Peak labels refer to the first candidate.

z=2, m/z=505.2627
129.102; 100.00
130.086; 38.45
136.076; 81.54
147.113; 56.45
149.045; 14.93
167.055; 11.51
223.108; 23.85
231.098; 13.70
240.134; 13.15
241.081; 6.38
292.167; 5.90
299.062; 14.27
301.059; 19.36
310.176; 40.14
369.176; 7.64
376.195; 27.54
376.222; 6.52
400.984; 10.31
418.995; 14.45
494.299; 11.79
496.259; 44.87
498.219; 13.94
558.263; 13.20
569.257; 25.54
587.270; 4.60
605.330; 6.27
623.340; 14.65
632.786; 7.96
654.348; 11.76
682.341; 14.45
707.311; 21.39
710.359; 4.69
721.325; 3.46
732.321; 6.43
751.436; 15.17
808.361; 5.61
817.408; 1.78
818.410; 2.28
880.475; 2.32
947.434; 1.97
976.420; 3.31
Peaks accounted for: 147.113 y1 +K, 310.176 y2 +Y, 494.299 y4 +AI, 623.340 y5 +E, 751.436 y6 +K, 376.222 y6^2, 880.475 y7 +E, 587.270 b5, 129.102 y1-H2O, 130.086 y1-NH3, 292.167 y2-H2O, 605.330 y5-H2O, 241.081 b2-H2O, 369.176 b3-H2O, 498.219 b4-H2O, 569.257 b5-H2O, 682.341 b6-H2O, 231.098 a2, 496.259 precursor-H2O^2, 136.076 Y immonium
Call: EEKEAIYK [high]
Mods: none
Chemical formula: C45H72N10O16
Calculated mass: 1008.5128 Da
Matched intensity: 69%
Bond coverage: 7 of 7
Source protein: ATP-dependent DNA/RNA helicase DHX36 (DHX36, Q9H2U1)
Protein's organism: Homo sapiens
Order taken from the database: none

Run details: Sampled organism(s): Homo sapiens. The proteins were cleaved with trypsin. The instrument in this experiment was Orbitrap Exploris 480; ions were fragmented by HCD.